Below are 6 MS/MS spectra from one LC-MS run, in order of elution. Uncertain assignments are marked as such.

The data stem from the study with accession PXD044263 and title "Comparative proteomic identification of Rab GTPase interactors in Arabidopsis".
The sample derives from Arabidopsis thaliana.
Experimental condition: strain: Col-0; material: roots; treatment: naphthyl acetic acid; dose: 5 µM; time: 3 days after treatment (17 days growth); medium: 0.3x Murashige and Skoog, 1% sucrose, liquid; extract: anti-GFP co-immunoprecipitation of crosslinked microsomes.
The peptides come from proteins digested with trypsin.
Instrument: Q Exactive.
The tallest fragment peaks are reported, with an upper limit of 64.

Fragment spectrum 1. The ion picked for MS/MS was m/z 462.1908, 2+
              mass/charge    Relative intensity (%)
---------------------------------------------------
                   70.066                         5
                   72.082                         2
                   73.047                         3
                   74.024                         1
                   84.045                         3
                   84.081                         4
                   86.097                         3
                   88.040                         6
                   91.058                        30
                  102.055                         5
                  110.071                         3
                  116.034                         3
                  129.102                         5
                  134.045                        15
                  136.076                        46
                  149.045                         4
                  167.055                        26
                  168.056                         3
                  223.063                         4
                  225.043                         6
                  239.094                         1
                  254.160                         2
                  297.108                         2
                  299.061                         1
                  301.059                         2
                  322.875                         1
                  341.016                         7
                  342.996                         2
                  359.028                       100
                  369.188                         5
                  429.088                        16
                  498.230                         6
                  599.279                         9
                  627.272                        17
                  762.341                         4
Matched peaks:
134.045 y(1) +D
297.108 y(2) +Y
254.160 b(2) +RP
369.188 b(3) +D
498.230 b(4) +E
627.272 b(5) +E
116.034 y(1)-H2O
599.279 a(5)
70.066 immonium P
84.045 immonium E-H2O
88.040 immonium D
102.055 immonium E
136.076 immonium Y
Ranked matches:
  RPDEEYD	high, 95%

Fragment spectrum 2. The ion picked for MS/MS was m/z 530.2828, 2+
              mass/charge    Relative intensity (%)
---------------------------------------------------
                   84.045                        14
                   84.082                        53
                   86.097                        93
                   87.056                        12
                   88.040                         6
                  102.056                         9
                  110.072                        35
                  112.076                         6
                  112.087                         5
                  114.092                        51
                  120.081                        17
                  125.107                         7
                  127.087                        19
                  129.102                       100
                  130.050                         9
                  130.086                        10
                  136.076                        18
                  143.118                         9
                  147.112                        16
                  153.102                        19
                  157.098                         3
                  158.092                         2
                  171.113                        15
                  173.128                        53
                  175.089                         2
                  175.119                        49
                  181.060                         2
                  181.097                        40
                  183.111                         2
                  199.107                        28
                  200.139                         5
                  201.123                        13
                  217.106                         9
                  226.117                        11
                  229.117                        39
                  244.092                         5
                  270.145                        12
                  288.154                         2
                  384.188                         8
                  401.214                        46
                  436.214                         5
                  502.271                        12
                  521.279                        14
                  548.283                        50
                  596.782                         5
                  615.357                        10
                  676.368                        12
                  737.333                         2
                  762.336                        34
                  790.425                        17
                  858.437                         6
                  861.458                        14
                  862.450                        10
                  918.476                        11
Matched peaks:
175.119 y(1) +R
401.214 y(3) +PE
548.283 y(4) +F
790.425 y(6) +NK
861.458 y(7) +A
918.476 y(8) +G
199.107 b(2) +(ac)-VG
270.145 b(3) +A
384.188 b(4) +N
158.092 y(1)-NH3
181.097 b(2)-H2O
114.092 a(1)
171.113 a(2)
521.279 prec-H2O++
84.045 immonium E-H2O
84.082 immonium K-NH3
87.056 immonium N
102.056 immonium E
112.087 immonium R-NH3
120.081 immonium F
Ranked matches:
  (ac)-VGANKFPER	high, 90%

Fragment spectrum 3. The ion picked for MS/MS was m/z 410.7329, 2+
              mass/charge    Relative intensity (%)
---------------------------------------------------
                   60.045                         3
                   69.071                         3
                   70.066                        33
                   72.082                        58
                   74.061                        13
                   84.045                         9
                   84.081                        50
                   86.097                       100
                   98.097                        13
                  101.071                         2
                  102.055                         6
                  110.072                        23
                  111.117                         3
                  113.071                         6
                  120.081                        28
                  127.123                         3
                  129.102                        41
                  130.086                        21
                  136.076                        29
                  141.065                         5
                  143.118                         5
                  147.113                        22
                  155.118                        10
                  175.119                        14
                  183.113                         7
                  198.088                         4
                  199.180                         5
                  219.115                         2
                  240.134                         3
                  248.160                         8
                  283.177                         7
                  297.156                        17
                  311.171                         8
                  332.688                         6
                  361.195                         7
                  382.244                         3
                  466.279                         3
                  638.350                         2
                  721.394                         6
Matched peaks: nothing assigned
Ranked matches: none found

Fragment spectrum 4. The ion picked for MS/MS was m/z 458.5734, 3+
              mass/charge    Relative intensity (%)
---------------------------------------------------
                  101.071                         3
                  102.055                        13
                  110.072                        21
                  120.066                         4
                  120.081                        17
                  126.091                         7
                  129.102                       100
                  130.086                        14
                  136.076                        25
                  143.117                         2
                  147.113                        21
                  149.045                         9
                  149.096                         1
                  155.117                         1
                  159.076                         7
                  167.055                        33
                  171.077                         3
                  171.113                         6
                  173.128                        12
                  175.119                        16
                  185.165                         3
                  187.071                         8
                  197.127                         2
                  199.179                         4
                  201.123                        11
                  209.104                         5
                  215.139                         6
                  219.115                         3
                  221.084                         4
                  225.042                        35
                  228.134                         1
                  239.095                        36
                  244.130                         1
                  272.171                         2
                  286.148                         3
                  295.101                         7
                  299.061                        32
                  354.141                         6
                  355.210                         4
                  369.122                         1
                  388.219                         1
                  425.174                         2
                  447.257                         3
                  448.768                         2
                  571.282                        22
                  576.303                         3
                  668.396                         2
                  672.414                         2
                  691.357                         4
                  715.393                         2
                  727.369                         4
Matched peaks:
147.113 y(1) +K
355.210 y(3) +HA
571.282 y(5) +SE
286.148 y(5)++
727.369 y(7) +GV
171.113 b(1) +(ac)-K
447.257 b(3) +YI
576.303 b(4) +E
129.102 y(1)-H2O
130.086 y(1)-NH3
201.123 y(2)-NH3
159.076 b(2)-NH3++
143.117 a(1)
228.134 int. AGV
244.130 int. GVS
354.141 int. SEH
425.174 int. SEHA
102.055 immonium E
110.072 immonium H
136.076 immonium Y
Ranked matches:
  (ac)-KYIEAGVSEHAK	moderate, 80%

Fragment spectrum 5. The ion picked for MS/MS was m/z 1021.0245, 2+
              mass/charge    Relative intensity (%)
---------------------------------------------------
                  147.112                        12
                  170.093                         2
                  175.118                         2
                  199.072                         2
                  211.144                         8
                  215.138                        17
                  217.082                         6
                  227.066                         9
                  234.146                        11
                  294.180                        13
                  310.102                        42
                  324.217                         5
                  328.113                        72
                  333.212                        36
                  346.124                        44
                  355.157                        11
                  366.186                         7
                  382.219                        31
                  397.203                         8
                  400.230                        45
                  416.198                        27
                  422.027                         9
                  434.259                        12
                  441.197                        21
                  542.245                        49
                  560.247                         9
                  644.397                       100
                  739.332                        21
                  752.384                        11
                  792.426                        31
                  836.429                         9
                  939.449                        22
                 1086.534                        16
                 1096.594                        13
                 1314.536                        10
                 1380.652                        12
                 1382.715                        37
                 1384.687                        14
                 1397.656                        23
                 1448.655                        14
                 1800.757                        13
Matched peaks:
147.112 y(1) +K
333.212 y(3) +SV
434.259 y(4) +T
644.397 y(6) +PL
1096.594 y(10)
1382.715 y(13) +GTQ
346.124 b(3) +(ac)-DST
560.247 b(5) +IT
1397.656 b(13)
227.066 b(2)-H2O
328.113 b(3)-H2O
441.197 b(4)-H2O
542.245 b(5)-H2O
739.332 b(14)-NH3++
939.449 b(18)-NH3++
217.082 a(2)
211.144 int. PL
215.138 int. TI
Ranked matches:
  (ac)-DSTITVGTQHSLDPLTSVK	low, 40%

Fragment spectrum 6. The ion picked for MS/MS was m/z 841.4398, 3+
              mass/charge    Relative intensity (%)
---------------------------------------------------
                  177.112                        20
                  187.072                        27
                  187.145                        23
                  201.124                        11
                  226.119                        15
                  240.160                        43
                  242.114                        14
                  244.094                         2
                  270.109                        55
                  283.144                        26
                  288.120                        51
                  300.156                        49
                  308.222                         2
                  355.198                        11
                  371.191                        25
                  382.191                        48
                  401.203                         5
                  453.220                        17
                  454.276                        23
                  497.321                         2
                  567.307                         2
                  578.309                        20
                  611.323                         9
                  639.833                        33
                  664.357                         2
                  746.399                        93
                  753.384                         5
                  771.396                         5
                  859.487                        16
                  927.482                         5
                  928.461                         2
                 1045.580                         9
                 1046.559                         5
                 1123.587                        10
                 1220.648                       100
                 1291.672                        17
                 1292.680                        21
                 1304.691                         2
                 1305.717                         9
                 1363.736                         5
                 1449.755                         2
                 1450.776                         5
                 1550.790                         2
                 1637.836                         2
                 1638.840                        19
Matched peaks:
578.309 y(4)
746.399 y(6) +PA
859.487 y(7) +L
1123.587 y(9) +TY
1220.648 y(10) +P
1449.755 y(13) +SAA
1550.790 y(14) +T
1637.836 y(15) +S
187.072 b(2) +DA
288.120 b(3) +T
401.203 b(4) +L
771.396 b(8)
270.109 b(3)-H2O
753.384 b(8)-H2O
201.124 int. IS
300.156 int. LAD
371.191 int. ADIA
1638.840 y(15) 13C
Ranked matches:
  DATLADIAISTSAAPTYLPAHFFK with an M+1 precursor	very high, 99%